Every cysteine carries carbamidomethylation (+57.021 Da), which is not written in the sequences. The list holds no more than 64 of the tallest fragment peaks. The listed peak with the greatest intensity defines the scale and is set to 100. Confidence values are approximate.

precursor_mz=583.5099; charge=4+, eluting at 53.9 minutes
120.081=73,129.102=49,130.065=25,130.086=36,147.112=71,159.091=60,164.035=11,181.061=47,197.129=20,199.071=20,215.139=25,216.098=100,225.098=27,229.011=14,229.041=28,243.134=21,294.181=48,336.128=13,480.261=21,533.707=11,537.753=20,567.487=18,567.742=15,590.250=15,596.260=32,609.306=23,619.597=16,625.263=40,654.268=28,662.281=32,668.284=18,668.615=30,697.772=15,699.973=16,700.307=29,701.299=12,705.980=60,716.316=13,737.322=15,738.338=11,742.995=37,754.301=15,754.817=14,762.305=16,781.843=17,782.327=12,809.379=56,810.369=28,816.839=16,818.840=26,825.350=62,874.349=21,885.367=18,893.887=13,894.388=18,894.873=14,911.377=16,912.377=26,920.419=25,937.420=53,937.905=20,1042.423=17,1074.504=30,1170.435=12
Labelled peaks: 216.098 is b2, 120.081 is immonium F, 147.112 is y1, 825.350 is y13^2, 705.980 is y17^3, 159.091 is immonium W, 809.379 is y6, 129.102 is y1-18, 294.181 is y2, 625.263 is y15^3, 130.086 is y1-17, 596.260 is y14^3, 1074.504 is y8, 668.615 is y16^3 iso1, 225.098 is SH internal, 920.419 is y7-17, 215.139 is LE-28 internal, 609.306 is y4, 243.134 is LE internal, 480.261 is y3, 199.071 is b2-17, 537.753 is y8^2, 885.367 is y14-17^2, 668.284 is y16^3, 894.388 is y14^2 iso1, 781.843 is y12^2, 816.839 is y13-17^2, 893.887 is y14^2, 738.338 is y5
Match: SQLESHSDQNMHQAEEWFK
Reliability: 0.99
Alternatives: none
Modifications: none; Elemental formula: C99H143N29O35S; Monoisotopic mass: 2330.0022 Da; Intensity explained: 59%; Cleavages seen: 13 of 18; From protein: Neurofilament medium polypeptide (NEFM, P07197); Location: 275-293

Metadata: Sample organism: Homo sapiens. Experimental condition: material: frontal cortex; clinical group: Alzheimer's disease. Proteolysis: trypsin. Setup: Orbitrap Eclipse, HCD.